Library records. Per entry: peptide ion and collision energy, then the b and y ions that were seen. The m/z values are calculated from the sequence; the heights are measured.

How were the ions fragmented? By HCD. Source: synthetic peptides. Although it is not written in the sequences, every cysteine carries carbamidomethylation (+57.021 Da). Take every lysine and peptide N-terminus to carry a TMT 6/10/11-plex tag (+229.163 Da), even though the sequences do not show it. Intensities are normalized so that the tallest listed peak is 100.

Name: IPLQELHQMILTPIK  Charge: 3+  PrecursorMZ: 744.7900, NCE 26
343.2543[15] [b1]
376.2757[11] [y1]
489.3598[2] [y2]
530.8213[23] [b7 2+]
586.4125[94] [y3]
594.8505[64] [b8 2+]
655.3968[11] [y9 2+]
660.3708[77] [b9 2+]
687.4603[55] [y4]
711.9388[6] [y10 2+]
716.9128[100] [b10 2+]
773.4548[72] [b11 2+]
800.5443[45] [y5]
810.4922[13] [b5]
823.9787[51] [b12 2+]
913.6284[21] [y6]
923.5764[13] [b6]
929.0471[2] [b14 2+]
945.5579[15] [y14 2+]
1044.6688[19] [y7]
1060.6353[6] [b7]
1172.7274[9] [y8]

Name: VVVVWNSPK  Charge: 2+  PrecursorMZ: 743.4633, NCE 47
329.2386[100] [b1]
376.2757[23] [y1]
428.3070[89] [b2]
473.3285[58] [y2]
527.3754[58] [b3]
560.3605[11] [y3]
626.4438[22] [b4]
674.4034[6] [y4]
812.5232[2] [b5]
860.4828[4] [y5]
926.5661[1] [b6]
959.5512[1] [y6]

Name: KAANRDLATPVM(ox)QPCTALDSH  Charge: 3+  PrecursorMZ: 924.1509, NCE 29
156.0768[80] [y1]
243.1088[79] [y2]
358.1357[44] [y3]
471.2198[23] [y4]
542.2569[15] [y5]
557.8403[33] [b6 2+]
614.3823[7] [b7 2+]
643.3046[10] [y6]
649.9009[23] [b8 2+]
686.3052[6] [y12 2+]
700.4247[62] [b9 2+]
798.4853[38] [b11 2+]
872.0030[31] [b12 2+]
900.3880[46] [y8]
936.0323[92] [b13 2+]
1064.5740[8] [b15 2+]
1115.0979[14] [b16 2+]
1150.6165[24] [b17 2+]
1207.1584[28] [b18 2+]
1264.6719[100] [b19 2+]
1308.1879[50] [b20 2+]
1371.6031[16] [y12]

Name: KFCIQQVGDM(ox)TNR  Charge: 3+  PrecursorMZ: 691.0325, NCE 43
175.1190[49] [y1]
289.1619[38] [y2]
294.2177[19] [b1 2+]
367.7519[24] [b2 2+]
390.2096[18] [y3]
447.7672[100] [b3 2+]
504.3093[34] [b4 2+]
537.2449[5] [y4]
568.3386[67] [b5 2+]
587.4281[17] [b1]
632.3679[41] [b6 2+]
681.9020[7] [b7 2+]
709.2933[3] [y6]
710.4128[9] [b8 2+]
734.4965[5] [b2]
767.9263[8] [b9 2+]
894.5272[9] [b3]
1007.6112[6] [b4]
1135.6698[5] [b5]
1263.7284[2] [b6]

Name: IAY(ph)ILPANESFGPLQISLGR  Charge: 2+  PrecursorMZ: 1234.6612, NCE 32
175.1190[6] [y1]
232.1404[7] [y2]
343.2543[40] [b1]
345.2245[3] [y3]
414.2914[22] [b2]
432.2565[15] [y4]
545.3406[8] [y5]
657.3210[34] [b3]
673.3992[5] [y6]
770.4051[49] [b4]
883.4892[100] [b5]
940.5574[17] [y9]
980.5419[2] [b6]
1051.5791[6] [b7]
1087.6259[7] [y10]
1165.6219[5] [b8]
1174.6578[15] [y11]
1294.6646[8] [b9]
1303.7004[5] [y12]
1417.7434[6] [y13]
1488.7805[4] [y14]
1528.7650[2] [b11]
1585.8333[90] [y15]
1698.9174[19] [y16]
1812.0015[7] [y17]

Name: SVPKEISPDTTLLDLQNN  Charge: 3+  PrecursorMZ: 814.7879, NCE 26
133.0608[7] [y1]
247.1037[35] [y2]
317.2022[1] [b1]
375.1623[16] [y3]
416.2707[4] [b2]
435.7943[2] [b4 2+]
488.2463[5] [y4]
500.3156[3] [b5 2+]
556.8576[20] [b6 2+]
600.3737[23] [b7 2+]
603.2733[3] [y5]
706.4135[14] [b9 2+]
716.3574[3] [y6]
756.9373[12] [b10 2+]
807.4612[40] [b11 2+]
864.0032[66] [b12 2+]
920.5452[53] [b13 2+]
978.0587[100] [b14 2+]
1034.6007[41] [b15 2+]
1098.6300[30] [b16 2+]

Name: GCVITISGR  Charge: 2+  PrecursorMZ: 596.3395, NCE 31
175.1190[60] [y1]
232.1404[14] [y2]
287.1917[27] [b1]
319.1725[20] [y3]
432.2565[14] [y4]
447.2223[38] [b2]
533.3042[32] [y5]
546.2907[70] [b3]
646.3882[43] [y6]
659.3748[93] [b4]
745.4567[30] [y7]
760.4225[100] [b5]
873.5065[61] [b6]
905.4873[26] [y8]
960.5386[35] [b7]
1017.5601[32] [b8]